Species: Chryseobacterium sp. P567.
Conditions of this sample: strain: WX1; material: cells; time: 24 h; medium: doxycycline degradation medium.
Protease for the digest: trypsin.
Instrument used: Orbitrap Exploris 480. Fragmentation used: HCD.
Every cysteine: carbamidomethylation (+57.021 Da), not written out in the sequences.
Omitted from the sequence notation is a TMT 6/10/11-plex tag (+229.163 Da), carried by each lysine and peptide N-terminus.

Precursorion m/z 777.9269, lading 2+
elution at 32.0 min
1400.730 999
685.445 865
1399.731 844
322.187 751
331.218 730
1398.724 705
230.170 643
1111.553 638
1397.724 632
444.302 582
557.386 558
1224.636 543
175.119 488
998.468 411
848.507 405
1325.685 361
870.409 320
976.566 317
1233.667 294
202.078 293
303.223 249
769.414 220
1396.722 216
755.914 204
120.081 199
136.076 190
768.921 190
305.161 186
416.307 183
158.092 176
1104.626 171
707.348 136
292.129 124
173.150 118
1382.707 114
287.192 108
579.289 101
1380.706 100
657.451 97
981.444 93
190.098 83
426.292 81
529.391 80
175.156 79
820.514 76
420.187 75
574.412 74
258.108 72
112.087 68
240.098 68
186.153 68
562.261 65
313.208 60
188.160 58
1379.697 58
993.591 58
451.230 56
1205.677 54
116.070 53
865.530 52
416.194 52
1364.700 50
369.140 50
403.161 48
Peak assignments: 685.45 (b4); 322.19 (y2); 331.22 (b1); 230.17 (intact tag); 1111.55 (y8); 444.30 (b2); 557.39 (b3); 1224.64 (y9); 175.12 (y1); 998.47 (y7); 848.51 (b5); 870.41 (y6); 976.57 (b6); 1233.67 (b8); 303.22 (a1); 769.41 (p-NH3++); 120.08 (immonium F); 136.08 (immonium Y); 768.92 (p-H2O++); 305.16 (y2-NH3); 416.31 (a2); 158.09 (y1-NH3); 1104.63 (b7); 707.35 (y5); 292.13 (internal QY); 579.29 (y4); 657.45 (a4); 981.44 (y7-NH3); 426.29 (b2-H2O); 529.39 (a3); 820.51 (a5); 420.19 (internal QYQ); 258.11 (internal QE); 112.09 (immonium R-NH3); 240.10 (internal QE-H2O); 562.26 (y4-NH3); 451.23 (y3); 1205.68 (a8)
Plausible peptides: {"TILQYQQEFR": "99%"}
Formula: C68[13C]4H112N17[15N]O20
Precursor mass error: -0.8 ppm
Bonds covered: 9 of 9
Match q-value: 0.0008